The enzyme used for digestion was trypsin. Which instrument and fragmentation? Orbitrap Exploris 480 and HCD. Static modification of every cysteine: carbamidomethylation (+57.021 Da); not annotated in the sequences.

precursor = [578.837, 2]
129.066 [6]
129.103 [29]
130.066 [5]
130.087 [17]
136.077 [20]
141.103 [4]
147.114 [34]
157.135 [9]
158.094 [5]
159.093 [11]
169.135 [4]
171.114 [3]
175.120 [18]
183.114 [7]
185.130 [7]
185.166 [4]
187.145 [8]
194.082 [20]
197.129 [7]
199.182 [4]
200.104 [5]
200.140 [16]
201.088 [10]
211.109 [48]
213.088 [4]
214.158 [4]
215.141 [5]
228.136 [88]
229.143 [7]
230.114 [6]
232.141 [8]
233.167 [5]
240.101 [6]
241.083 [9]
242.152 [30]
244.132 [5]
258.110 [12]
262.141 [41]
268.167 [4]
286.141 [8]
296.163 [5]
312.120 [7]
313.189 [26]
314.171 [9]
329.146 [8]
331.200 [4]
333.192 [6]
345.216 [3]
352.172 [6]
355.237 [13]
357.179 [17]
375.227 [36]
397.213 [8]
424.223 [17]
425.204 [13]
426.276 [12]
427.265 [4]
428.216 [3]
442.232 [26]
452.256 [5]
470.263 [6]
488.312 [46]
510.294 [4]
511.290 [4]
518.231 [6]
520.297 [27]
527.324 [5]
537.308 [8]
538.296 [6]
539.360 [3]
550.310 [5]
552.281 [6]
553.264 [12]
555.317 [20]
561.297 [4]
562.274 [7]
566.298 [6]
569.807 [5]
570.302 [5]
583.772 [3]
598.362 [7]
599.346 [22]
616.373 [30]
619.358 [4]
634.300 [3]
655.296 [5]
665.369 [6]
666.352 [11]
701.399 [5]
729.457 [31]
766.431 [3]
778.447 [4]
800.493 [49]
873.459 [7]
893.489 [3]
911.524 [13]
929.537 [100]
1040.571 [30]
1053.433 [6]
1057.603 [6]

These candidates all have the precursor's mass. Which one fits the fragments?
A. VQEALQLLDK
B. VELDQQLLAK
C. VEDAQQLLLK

It is A, VQEALQLLDK.

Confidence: 0.99
Annotation: y1-H2O 129.103, y1-NH3 130.087, y1 147.114, AL-CO internal 157.135, AL internal 185.130, a2 200.140, EA internal 201.088, b2-NH3 211.109, LQ-CO internal 214.158, b2 228.136, QE-CO internal 230.114, QE-H2O internal 240.101, LQ internal 242.152, y2-H2O 244.132, QE internal 258.110, y2 262.141, EAL-H2O internal 296.163, ALQ internal 313.189, EAL internal 314.171, QEA internal 329.146, LQL internal 355.237, b3 357.179, y3 375.227, ALQL internal 426.276, b4 428.216, QEAL internal 442.232, QLLD internal 470.263, y4 488.312, y9-H2O^2 520.297, y5-H2O 598.362, y5-NH3 599.346, y5 616.373, y6 729.457, y7 800.493, y8-H2O 911.524, y8 929.537, y9-NH3 1040.571, y9 1057.603